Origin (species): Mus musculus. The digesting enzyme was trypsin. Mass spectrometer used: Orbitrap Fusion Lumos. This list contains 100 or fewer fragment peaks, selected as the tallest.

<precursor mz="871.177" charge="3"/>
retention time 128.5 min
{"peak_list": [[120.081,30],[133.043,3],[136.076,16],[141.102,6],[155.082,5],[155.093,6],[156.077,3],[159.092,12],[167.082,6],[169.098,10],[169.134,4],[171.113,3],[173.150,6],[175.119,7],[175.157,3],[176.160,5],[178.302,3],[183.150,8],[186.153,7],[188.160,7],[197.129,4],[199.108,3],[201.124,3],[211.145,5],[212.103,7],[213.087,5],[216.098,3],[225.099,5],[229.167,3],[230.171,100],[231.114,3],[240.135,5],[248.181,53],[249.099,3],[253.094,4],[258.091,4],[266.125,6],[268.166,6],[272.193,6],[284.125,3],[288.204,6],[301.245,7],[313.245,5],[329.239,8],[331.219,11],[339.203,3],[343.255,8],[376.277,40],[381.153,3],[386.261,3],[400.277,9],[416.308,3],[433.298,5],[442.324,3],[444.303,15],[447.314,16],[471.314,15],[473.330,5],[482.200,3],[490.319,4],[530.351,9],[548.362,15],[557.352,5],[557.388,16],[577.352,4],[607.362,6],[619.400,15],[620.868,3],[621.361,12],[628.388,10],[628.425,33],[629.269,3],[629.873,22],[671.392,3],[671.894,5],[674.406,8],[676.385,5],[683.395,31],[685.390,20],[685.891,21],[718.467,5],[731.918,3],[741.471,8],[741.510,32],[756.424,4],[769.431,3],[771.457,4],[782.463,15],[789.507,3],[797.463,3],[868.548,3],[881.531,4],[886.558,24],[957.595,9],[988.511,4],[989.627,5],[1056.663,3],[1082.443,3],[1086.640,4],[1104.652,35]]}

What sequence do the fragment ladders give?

The precursor appears at m/z 871.177 with charge 3+; its neutral mass is 2610.509 Da.

The y ladder begins at 19.018 (water plus a proton) and is read from the C-terminus:
y1 376.277: +357.259 = K(+229.16)
y2 447.314: +71.037 = A
y3 548.362: +101.048 = T
y4 619.400: +71.038 = A
y5 718.467: +99.067 = V
y6 789.507: +71.040 = A
y7 886.558: +97.051 = P
y8 957.595: +71.037 = A
y9 1056.663: +99.068 = V
Taking the last y ion from MH+ leaves 1554.85 = an unresolved gap

Series: b; read from: N-terminus; start: a proton (1.007):
b1 331.219: +330.212 = T with the terminal +229.16
b2 444.303: +113.084 = L/I
b3 557.388: +113.085 = L/I
b4 628.425: +71.037 = A
b5 741.510: +113.085 = L/I
b7 989.627: +248.117 = maybe F + T; order not shown
b8 1104.652: +115.025 = D

From b 1104.652, y 1056.663 and the neutral mass: 451.21 = an unresolved gap

Sequence with mass gaps: (tmt)-TLLAL(248.117 Da)D(451.21 Da)VAPAVATAK(tmt). L = Leu or Ile.

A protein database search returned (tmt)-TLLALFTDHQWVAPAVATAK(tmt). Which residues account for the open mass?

248.117 = FT (calculated 248.116)
451.21 = HQW (calculated 451.197)
Its calculated mass is 2610.494 Da, and the precursor gives 2610.509.

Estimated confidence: 99%
Peaks accounted for:
  120.081 F immonium
  141.102 int AP-CO
  159.092 W immonium
  169.098 int AP
  171.113 int VA
  225.099 int DH-CO
  230.171 tag ion
  240.135 int APA
  253.094 int DH
  266.125 int HQ
  268.166 int VAP
  331.219 b1
  339.203 int VAPA
  376.277 y1
  381.153 int DHQ
  416.308 a2
  444.303 b2
  447.314 y2
  482.200 int TDHQ
  530.351 y3-H2O
  548.362 y3
  557.388 b3
  619.400 y4
  621.361 b9(2+)
  628.425 b4
  676.385 b10-H2O(2+)
  685.390 b10(2+)
  685.891 b10(2+)+i
  718.467 y5
  741.510 b5
  769.431 b11-H2O(2+)
  789.507 y6
  868.548 y7-H2O
  886.558 y7
  957.595 y8
  989.627 b7
  1056.663 y9
  1086.640 b8-H2O
  1104.652 b8